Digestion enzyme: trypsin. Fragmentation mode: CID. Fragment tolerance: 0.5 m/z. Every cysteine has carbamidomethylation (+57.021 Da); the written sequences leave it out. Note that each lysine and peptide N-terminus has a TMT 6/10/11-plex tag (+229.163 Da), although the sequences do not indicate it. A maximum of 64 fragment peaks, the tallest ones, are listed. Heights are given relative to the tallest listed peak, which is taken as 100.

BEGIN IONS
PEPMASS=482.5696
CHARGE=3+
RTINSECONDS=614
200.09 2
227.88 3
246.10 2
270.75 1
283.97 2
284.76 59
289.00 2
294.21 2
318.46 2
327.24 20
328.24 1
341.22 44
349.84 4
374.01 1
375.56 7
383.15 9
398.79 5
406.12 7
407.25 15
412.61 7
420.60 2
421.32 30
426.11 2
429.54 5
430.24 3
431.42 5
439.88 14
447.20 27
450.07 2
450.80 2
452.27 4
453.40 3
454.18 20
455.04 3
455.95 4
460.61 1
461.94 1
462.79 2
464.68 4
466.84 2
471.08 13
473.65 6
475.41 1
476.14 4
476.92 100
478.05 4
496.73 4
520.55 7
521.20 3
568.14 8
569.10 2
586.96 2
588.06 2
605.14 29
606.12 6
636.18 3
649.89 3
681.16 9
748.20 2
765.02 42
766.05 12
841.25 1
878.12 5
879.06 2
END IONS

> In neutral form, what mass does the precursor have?
From (m/z − 1.00728) × 3 we get 1444.687 Da.

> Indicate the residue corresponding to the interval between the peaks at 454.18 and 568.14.
Between the peaks lies a gap of 113.96, matching asparagine (N), for which the residue mass is 114.04.

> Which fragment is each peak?
y3 = 406.12; y5 = 605.14; y6 = 765.02; y6(2+) = 383.15; y7 = 878.12; y7(2+) = 439.88; y8(2+) = 496.73; b2 = 454.18; b3 = 568.14; b3(2+) = 284.76; b4 = 681.16; b4(2+) = 341.22; b5(2+) = 421.32; b9(2+) = 636.18; b2 isotope = 455.04; b3 isotope = 569.10; y5 isotope = 606.12; y6 isotope = 766.05; y7 isotope = 879.06

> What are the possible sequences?
SHNLCQACAR
ID confidence: 0.99
Competing matches: none in contention